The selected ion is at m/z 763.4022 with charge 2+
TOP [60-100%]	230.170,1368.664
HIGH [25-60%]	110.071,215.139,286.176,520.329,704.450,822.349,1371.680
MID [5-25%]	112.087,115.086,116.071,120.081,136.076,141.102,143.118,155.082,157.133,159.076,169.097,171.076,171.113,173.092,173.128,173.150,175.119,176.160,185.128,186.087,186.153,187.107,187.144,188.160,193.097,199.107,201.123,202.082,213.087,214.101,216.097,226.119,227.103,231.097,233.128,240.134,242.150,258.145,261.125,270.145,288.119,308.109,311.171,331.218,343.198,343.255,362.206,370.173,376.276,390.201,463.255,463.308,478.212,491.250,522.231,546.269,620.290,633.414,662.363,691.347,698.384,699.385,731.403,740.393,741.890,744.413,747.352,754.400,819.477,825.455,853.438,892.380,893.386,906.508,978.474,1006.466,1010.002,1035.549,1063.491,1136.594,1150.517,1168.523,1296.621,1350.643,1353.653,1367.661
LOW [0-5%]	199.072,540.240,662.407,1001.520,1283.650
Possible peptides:
  [+229.1629]-C[+57.0215]TESDAIGSK[+229.1629], probability 99%
Modifications: a TMT 6/10/11-plex tag on the N-terminus, carbamidomethylation on C1 and a TMT 6/10/11-plex tag on K10
Theoretical neutral mass: 1524.7860 Da
Precursor error: +2.6 ppm
Share of listed intensity explained: 37%
Backbone bonds with an ion: 9 of 9
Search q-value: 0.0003
What each peak is:
y1 376.28
y2 463.31
y3 520.33
y4 633.41
y5 704.45
y6 819.48
y7 906.51
y8 1035.55
y9 1136.59
b1 390.20
b2 491.25
b3 620.29
b5 822.35
b6 893.39
b7 1006.47
b8 1063.49
b9 1150.52
a1 362.21
a2 463.26
a7 978.47
parent-H2O 2+ 754.40
int(IGS-H2O) 240.13
int(AIG) 242.15
int(IGS) 258.15
cleaved tag 230.17

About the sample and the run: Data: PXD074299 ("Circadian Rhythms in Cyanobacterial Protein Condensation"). Organism of origin: Synechococcus elongatus PCC 7942 = FACHB-805. Pellet and supernatant proteins chloroform-methanol extracted, trypsin digested, TMT labelled and fractionated; nano C18 Reprosil column, 180 min ACN gradient, Orbitrap Fusion Lumos DDA top20 HCD. The digesting enzyme was trypsin. The instrument in this experiment was Orbitrap Fusion Lumos; ions were fragmented by HCD.